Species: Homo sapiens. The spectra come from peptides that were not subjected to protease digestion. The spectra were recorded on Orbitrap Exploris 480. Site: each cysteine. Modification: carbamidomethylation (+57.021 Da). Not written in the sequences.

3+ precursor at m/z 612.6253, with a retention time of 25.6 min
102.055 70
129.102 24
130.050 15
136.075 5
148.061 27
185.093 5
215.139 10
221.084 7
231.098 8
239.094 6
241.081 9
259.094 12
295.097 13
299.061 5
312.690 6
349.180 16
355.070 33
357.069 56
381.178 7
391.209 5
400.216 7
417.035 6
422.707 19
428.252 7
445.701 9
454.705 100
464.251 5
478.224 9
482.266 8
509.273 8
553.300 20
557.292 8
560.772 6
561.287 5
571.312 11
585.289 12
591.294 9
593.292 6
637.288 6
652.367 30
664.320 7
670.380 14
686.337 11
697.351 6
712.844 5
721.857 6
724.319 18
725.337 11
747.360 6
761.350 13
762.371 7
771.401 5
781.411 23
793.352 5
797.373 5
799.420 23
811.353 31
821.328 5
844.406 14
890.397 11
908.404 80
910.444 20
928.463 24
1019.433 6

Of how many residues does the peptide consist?
16 residues in total.

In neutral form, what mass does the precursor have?
1834.854 Da, i.e. (m/z − 1.00728) × 3.

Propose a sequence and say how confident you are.
ELKEAVEEPSSKDVM(ox)E
Confidence: 99%

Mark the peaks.
a1 102.055 | y1-H2O 130.050 | y1 148.061 | int. PS 185.093 | a2 215.139 | y2-CH4SO 231.098 | int. EE-H2O 241.081 | int. EE 259.094 | y2 295.097 | b7-H2O++ 391.209 | b7++ 400.216 | y8-CH4SO++ 422.707 | int. KEAV 428.252 | y8-H2O++ 445.701 | y8++ 454.705 | b4-H2O 482.266 | b5-H2O 553.300 | b5 571.312 | b11-H2O++ 591.294 | y5 637.288 | b6-H2O 652.367 | b6 670.380 | b13-H2O++ 712.844 | b13++ 721.857 | y6 724.319 | b7-H2O 781.411 | y14++ 797.373 | b7 799.420 | y7 811.353 | y8-CH4SO 844.406 | y8-H2O 890.397 | y8 908.404 | b8-H2O 910.444 | b8 928.463 | y9-H2O 1019.433

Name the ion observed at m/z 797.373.
m/z 797.373 is labelled y14++, which refers to the last 14 residues (KEAVEEPSSKDVME), charge 2+.

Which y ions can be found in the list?
y1, y2, y5, y6, y7, y8 and y14.